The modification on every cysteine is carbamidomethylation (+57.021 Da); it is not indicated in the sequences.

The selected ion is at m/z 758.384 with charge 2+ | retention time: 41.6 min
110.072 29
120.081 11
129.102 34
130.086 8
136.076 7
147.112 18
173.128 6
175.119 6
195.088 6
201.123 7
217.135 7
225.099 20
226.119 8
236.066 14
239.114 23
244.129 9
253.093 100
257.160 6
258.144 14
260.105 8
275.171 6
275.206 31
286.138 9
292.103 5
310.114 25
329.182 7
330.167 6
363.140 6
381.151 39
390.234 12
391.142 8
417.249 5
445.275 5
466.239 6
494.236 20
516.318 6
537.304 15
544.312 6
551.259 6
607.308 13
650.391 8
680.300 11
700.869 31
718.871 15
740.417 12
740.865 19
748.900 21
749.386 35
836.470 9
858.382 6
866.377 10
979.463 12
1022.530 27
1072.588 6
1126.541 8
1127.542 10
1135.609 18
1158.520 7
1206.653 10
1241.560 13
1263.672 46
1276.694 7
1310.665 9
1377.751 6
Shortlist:
#1 DHGALGEWLFDKK 99%
Elemental formula: C70H102N18O20 | Theoretical neutral mass: 1514.7518 Da | Intensity explained: 70% | Backbone bonds with an ion: 12 of 12 | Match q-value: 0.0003 | Source protein: Ferritin (PSYICH_LOCUS2636, A0A9P0CF50) | Residues: 194-206 | Protein's organism: Psylliodes chrysocephalus
Interpreted peaks:
110.072 → immonium H
120.081 → immonium F
129.102 → y1-H2O
130.086 → y1-NH3
147.112 → y1
195.088 → internal HG
225.099 → a2
244.129 → internal DK
253.093 → b2
275.206 → y2
292.103 → b3-H2O
310.114 → b3
363.140 → b4-H2O
381.151 → b4
390.234 → y3
466.239 → a5
494.236 → b5
537.304 → y4
551.259 → b6
650.391 → y5
680.300 → b7
700.869 → y12 2+
749.386 → precursor-H2O 2+
836.470 → y6
866.377 → b8
979.463 → b9
1022.530 → y8
1126.541 → b10
1127.542 → b10 13C
1135.609 → y9
1206.653 → y10
1241.560 → b11
1263.672 → y11

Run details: Sample from Psylliodes chrysocephalus. Experimental condition: material: whole body, adult females (pool of 4). Protein digestion was performed with trypsin. Note that the data were acquired on Q Exactive with HCD fragmentation.